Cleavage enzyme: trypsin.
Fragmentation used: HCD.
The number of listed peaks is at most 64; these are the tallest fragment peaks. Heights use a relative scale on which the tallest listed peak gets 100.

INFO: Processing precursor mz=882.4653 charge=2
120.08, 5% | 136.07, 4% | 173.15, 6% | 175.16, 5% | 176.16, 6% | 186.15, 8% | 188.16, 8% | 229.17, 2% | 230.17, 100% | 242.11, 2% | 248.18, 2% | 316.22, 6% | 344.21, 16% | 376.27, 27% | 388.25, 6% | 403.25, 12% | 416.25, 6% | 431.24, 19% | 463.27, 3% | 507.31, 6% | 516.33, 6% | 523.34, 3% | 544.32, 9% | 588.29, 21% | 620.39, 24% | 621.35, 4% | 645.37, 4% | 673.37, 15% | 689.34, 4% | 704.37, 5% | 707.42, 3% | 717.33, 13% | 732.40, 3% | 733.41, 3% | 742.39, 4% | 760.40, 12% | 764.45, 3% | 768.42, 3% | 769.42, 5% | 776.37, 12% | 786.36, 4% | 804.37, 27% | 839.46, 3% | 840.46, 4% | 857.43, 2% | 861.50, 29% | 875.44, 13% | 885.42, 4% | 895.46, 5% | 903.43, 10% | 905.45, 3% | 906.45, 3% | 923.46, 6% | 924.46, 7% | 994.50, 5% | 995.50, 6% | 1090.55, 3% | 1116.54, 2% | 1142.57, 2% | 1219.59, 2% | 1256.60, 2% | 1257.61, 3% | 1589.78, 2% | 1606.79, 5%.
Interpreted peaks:
120.08 Imm-F
230.17 tag ion
242.11 int PGS
376.27 y1+
388.25 a1+
416.25 b1+
523.34 y2+
588.29 b3+
620.39 y3+
689.34 a4+
707.42 y4+
717.33 b4+
764.45 y5+
776.37 a5+
786.36 b5-H2O+
804.37 b5+
861.50 y6+
875.44 a6+
885.42 b6-H2O+
903.43 b6+
Best hit: (+229.16)-WGDESVPGSPFK(+229.16) [99%]
PTMs: a TMT 6/10/11-plex tag on the N-terminus and a TMT 6/10/11-plex tag on K12 | Theoretical neutral mass: 1762.9296 Da | Intensity explained: 57% | Backbone bonds with an ion: 10 of 11 | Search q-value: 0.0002 | Residues whose order the peaks leave open: G2-D3